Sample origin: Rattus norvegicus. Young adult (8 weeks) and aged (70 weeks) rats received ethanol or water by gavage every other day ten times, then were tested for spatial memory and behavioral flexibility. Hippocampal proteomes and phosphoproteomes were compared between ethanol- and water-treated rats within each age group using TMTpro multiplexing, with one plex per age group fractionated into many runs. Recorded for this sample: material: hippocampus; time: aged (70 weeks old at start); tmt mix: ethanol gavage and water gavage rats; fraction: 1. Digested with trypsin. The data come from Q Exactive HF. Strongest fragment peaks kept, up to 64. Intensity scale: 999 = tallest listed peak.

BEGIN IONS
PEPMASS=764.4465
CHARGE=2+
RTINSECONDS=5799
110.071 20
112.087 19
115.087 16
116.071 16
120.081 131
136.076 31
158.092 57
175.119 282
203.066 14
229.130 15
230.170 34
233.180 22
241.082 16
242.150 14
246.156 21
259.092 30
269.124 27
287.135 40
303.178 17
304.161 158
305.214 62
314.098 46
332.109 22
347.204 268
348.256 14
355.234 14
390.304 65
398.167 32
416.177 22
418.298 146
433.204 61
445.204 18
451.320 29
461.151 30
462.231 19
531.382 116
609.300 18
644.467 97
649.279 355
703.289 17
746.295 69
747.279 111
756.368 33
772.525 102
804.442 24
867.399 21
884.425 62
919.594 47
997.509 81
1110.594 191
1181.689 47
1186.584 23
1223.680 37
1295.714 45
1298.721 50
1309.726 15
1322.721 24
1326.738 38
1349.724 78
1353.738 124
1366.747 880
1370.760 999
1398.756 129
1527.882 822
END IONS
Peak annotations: 175.119 y1+ +R; 246.156 y2+ +A; 347.204 y3+ +T; 462.231 y4+ +D; 609.300 y5+ +F; 756.368 y6+ +F; 884.425 y7+ +Q; 997.509 y8+ +I; 1110.594 y9+ +L; 418.298 b1+ +[TMTpro]-I; 531.382 b2+ +L; 644.467 b3+ +I; 772.525 b4+ +Q; 919.594 b5+ +F; 1181.689 b7+ +FD; 158.092 y1-NH3+; 229.130 y2-NH3+; 445.204 y4-NH3+; 867.399 y7-NH3+; 390.304 a1+; 1527.882 precursor+; 355.234 internal LIQ; 112.087 immonium R-NH3; 120.081 immonium F; 305.214 intact tag
Peptide: [TMTpro]-ILIQFFDTAR
Confidence: 99%
Close rivals: none
Modified residues: a TMTpro tag on the N-terminus; Formula: C66[13C]7H115N15[15N]2O18; Monoisotopic mass: 1526.8782 Da; Precursor mass error: +0.2 ppm; Explained intensity: 42%; Backbone bonds with an ion: 9 of 9; Source protein: Solute carrier family 35 member B1 (Slc35b1, Q6V7K3); Organism: Rattus norvegicus